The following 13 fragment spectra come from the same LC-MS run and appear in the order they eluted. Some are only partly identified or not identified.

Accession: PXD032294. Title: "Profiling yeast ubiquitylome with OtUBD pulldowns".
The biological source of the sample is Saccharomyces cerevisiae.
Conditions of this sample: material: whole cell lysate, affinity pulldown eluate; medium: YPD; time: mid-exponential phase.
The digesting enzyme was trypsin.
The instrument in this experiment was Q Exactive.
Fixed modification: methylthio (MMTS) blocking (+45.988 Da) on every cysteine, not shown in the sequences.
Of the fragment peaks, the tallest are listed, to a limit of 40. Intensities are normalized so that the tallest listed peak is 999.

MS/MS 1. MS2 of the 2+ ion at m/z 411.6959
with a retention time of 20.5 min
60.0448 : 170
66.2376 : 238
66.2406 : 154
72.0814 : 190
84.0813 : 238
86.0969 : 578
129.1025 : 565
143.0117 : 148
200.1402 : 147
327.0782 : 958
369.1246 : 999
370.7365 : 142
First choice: KESDESK (45%); else something else (55%)
Identified fragments: 60.0448 (imm S) | 84.0813 (imm K-NH3) | 129.1025 (y1-H2O)

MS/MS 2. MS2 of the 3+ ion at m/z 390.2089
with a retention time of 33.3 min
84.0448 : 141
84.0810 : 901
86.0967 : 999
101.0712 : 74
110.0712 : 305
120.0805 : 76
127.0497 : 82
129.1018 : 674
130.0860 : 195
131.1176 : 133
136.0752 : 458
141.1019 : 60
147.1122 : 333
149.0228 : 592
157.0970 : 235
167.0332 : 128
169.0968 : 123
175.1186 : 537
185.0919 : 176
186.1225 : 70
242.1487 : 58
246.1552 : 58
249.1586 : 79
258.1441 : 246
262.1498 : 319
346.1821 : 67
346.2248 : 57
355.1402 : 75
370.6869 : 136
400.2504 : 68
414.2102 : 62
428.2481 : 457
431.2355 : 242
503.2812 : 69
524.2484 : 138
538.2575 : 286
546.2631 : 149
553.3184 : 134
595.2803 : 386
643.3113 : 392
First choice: not identified

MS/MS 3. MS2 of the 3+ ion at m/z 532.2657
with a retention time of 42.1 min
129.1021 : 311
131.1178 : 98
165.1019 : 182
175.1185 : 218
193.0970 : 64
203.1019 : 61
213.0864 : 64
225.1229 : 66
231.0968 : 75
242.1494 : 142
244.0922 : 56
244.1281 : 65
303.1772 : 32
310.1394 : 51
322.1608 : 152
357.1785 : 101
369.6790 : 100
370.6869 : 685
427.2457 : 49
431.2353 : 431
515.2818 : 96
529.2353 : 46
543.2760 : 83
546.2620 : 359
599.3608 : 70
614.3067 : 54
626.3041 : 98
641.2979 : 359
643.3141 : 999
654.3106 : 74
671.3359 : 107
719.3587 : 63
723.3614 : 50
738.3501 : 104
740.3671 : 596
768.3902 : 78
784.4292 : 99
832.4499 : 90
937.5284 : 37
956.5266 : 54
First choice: unassigned

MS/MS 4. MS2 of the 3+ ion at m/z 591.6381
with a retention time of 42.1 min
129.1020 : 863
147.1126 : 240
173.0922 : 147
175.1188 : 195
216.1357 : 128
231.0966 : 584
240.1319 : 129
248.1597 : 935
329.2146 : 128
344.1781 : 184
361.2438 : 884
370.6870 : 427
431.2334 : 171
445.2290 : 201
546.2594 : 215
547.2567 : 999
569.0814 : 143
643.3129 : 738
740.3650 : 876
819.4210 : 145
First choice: no confident match

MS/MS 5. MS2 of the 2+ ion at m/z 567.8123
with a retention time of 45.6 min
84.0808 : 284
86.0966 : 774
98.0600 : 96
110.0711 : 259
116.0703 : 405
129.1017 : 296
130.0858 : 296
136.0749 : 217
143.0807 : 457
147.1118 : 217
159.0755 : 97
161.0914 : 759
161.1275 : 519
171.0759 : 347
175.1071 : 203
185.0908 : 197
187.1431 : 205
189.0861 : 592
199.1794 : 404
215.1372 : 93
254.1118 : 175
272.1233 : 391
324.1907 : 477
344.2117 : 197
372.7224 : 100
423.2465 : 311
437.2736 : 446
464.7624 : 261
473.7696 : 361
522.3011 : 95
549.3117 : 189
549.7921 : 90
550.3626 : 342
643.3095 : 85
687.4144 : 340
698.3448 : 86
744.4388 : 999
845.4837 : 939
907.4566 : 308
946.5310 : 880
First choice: unknown

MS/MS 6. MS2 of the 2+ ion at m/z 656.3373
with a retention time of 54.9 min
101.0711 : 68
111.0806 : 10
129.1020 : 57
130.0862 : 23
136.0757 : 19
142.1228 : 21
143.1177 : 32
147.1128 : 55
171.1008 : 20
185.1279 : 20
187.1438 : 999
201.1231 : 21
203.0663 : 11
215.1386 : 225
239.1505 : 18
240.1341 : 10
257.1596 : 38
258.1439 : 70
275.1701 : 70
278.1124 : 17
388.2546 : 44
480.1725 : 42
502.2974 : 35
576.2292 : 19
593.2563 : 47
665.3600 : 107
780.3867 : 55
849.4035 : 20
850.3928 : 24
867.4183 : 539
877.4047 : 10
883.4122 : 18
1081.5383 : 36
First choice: no reliable match

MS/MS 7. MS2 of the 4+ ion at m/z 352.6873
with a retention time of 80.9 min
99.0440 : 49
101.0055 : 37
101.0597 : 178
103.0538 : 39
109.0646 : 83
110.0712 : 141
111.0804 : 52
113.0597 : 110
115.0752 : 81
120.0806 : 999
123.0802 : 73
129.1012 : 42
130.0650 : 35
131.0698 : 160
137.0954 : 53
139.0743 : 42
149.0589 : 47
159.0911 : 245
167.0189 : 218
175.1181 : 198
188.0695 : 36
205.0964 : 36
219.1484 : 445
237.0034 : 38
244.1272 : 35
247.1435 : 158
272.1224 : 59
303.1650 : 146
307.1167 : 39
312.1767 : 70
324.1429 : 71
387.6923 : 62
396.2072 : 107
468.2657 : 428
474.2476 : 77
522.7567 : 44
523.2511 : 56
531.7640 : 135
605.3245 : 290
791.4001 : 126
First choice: no reliable match

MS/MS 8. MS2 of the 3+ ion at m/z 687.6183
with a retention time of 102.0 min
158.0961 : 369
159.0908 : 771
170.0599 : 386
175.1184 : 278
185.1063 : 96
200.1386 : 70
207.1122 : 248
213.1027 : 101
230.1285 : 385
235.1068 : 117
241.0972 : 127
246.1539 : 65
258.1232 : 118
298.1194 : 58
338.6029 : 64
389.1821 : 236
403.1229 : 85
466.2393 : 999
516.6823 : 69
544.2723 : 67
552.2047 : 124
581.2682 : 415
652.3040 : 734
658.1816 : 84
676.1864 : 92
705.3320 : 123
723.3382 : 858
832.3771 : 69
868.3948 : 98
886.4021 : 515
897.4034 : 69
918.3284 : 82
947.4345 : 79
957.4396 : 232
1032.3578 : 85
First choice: none found

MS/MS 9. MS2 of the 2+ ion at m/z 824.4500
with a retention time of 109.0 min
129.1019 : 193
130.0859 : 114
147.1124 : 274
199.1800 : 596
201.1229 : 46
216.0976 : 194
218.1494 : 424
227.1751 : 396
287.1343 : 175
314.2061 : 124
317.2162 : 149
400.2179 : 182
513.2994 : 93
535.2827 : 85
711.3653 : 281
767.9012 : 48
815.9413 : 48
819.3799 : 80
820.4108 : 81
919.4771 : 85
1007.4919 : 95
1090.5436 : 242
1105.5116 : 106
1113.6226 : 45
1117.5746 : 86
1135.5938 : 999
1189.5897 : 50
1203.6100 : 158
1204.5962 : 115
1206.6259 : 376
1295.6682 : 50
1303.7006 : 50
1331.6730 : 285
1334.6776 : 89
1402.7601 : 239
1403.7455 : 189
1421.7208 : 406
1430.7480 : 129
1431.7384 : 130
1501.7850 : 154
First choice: AASVALDSLINFEAVK (40%); else something else (60%)
Identified fragments: 129.1019 (y1-H2O) | 130.0859 (y1-NH3) | 147.1124 (y1) | 314.2061 (internal SLI) | 317.2162 (y3) | 400.2179 (b5) | 513.2994 (b6) | 815.9413 (precursor-NH3²⁺) | 1117.5746 (y10-H2O) | 1135.5938 (y10) | 1331.6730 (b13) | 1501.7850 (b15)

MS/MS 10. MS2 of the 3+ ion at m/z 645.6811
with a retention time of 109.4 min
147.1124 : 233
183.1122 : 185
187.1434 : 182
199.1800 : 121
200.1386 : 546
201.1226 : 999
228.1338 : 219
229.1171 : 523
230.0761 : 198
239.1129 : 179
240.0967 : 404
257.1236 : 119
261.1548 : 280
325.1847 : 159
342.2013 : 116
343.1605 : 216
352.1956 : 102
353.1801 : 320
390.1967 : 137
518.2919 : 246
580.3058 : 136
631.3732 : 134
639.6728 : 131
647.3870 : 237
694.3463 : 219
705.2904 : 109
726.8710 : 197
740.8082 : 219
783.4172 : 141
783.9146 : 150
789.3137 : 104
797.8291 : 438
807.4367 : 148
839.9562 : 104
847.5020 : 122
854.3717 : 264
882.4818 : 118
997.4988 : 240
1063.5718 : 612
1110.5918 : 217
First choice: no peptide assigned

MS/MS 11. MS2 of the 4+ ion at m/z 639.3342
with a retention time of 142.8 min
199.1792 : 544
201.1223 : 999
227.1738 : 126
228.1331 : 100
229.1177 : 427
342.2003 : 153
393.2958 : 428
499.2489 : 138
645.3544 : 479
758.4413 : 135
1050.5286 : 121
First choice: DIIIGGLYGHMNIDHFIPTDGKK (60%); else something else (40%)
Identified fragments: 199.1792 (internal II-CO) | 201.1223 (a2) | 227.1738 (internal II) | 228.1331 (internal NI) | 229.1177 (b2) | 342.2003 (b3) | 499.2489 (internal PTDGK) | 645.3544 (y6) | 758.4413 (y7) | 1050.5286 (y19²⁺)

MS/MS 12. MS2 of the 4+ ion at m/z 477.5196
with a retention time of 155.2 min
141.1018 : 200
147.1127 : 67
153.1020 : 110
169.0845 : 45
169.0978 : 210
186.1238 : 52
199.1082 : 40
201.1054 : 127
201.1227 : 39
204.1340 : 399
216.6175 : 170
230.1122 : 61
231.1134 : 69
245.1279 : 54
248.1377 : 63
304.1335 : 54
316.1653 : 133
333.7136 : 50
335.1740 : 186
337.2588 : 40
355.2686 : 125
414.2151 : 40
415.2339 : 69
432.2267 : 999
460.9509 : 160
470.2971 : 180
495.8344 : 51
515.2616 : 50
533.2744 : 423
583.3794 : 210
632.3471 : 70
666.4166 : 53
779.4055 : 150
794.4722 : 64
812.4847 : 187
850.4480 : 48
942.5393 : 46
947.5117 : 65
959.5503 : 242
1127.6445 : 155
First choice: unknown

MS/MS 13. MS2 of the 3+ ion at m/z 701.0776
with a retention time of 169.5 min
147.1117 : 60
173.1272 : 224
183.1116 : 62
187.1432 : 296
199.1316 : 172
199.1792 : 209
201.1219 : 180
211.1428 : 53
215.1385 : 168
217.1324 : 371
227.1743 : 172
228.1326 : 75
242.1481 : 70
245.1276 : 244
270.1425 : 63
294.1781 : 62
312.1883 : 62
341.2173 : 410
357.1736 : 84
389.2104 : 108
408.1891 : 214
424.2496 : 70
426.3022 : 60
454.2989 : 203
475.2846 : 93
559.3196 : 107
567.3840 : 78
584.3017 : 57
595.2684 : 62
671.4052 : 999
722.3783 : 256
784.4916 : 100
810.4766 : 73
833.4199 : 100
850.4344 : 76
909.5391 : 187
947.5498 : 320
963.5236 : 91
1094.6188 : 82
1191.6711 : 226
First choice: VTSILPLTLSLLQYGLNQK (90%)
Share of listed intensity explained: 20% | Bond coverage: 7 of 18 | Species: Saccharomyces cerevisiae | Order not shown by the fragments: V1-T2, S3-L11, G15-L16, N17-Q18
Identified fragments: 147.1117 (y1) | 173.1272 (a2) | 183.1116 (b2-H2O) | 201.1219 (b2) | 270.1425 (b3-H2O) | 294.1781 (internal PLT-H2O) | 312.1883 (internal PLT) | 389.2104 (y3) | 559.3196 (y5) | 722.3783 (y6) | 850.4344 (y7) | 963.5236 (y8)
Probable second peptide in the scan: LINILQDVPFYLPVNLTK (3+, m/z 700.74): 227.1743 (b2) | 341.2173 (b3) | 454.2989 (b4) | 475.2846 (y4) | 567.3840 (b5) | 671.4052 (y6) | 784.4916 (y7) | 909.5391 (b8) | 947.5498 (y8) | 1094.6188 (y9) | 1191.6711 (y10)